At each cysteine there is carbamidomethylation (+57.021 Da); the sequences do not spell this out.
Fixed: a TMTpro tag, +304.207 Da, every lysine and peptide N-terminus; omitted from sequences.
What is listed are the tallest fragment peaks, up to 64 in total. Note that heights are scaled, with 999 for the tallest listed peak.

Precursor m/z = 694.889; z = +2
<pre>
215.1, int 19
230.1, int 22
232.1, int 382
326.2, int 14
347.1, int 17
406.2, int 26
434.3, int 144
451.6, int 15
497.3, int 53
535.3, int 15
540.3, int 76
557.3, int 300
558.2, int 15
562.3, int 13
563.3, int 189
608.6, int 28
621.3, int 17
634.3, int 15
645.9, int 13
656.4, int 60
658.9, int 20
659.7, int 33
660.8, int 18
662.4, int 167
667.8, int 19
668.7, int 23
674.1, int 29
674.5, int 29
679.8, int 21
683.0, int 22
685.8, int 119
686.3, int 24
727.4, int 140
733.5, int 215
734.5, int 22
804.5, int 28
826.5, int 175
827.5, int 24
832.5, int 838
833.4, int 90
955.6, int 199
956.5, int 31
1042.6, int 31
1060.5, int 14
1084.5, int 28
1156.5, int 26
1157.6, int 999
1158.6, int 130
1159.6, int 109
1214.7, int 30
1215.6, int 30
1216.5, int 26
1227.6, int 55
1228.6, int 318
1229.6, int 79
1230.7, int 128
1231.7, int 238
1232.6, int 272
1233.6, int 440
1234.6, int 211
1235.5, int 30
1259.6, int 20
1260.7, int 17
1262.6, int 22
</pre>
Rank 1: EEVAVPLDGR [0.99]
PTMs: only the fixed ones
Monoisotopic mass: 1387.7632 Da
Matched intensity: 64%
Bonds covered: 8 of 9
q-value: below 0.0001
From protein: Malto-oligosyltrehalose trehalohydrolase (KY5_6305c, A0A291QIP3)
Observed mass: 1387.763 Da
Ion assignments:
<pre>
215.1, int 19 = ?
230.1, int 22 = ?
232.1, int 382 = y2
326.2, int 14 = ?
347.1, int 17 = y3
406.2, int 26 = a1
434.3, int 144 = b1
451.6, int 15 = ?
497.3, int 53 = ?
535.3, int 15 = a2
540.3, int 76 = y5-NH3
557.3, int 300 = y5
558.2, int 15 = y5 isotope
562.3, int 13 = ?
563.3, int 189 = b2
608.6, int 28 = ?
621.3, int 17 = ?
634.3, int 15 = ?
645.9, int 13 = ?
656.4, int 60 = y6
658.9, int 20 = ?
659.7, int 33 = ?
660.8, int 18 = ?
662.4, int 167 = b3
667.8, int 19 = ?
668.7, int 23 = ?
674.1, int 29 = ?
674.5, int 29 = ?
679.8, int 21 = ?
683.0, int 22 = ?
685.8, int 119 = prec-H2O^2+
686.3, int 24 = ?
727.4, int 140 = y7
733.5, int 215 = b4
734.5, int 22 = b4 isotope
804.5, int 28 = a5
826.5, int 175 = y8
827.5, int 24 = y8 isotope
832.5, int 838 = b5
833.4, int 90 = b5 isotope
955.6, int 199 = y9
956.5, int 31 = y9 isotope
1042.6, int 31 = b7
1060.5, int 14 = ?
1084.5, int 28 = ?
1156.5, int 26 = ?
1157.6, int 999 = b8
1158.6, int 130 = b8 isotope
1159.6, int 109 = ?
1214.7, int 30 = b9
1215.6, int 30 = ?
1216.5, int 26 = ?
1227.6, int 55 = ?
1228.6, int 318 = ?
1229.6, int 79 = ?
1230.7, int 128 = ?
1231.7, int 238 = ?
1232.6, int 272 = ?
1233.6, int 440 = ?
1234.6, int 211 = ?
1235.5, int 30 = ?
1259.6, int 20 = ?
1260.7, int 17 = ?
1262.6, int 22 = ?
</pre>

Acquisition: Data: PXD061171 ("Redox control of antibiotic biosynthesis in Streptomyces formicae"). The specimen is from Streptomyces formicae. Recorded for this sample: material: whole-cell biomass; medium: SFM agar; time: 5 days growth. The sample was digested using trypsin. Spectra from Orbitrap Eclipse, fragmentation method CID. Fragment masses are of low resolution, good to about 0.5 m/z.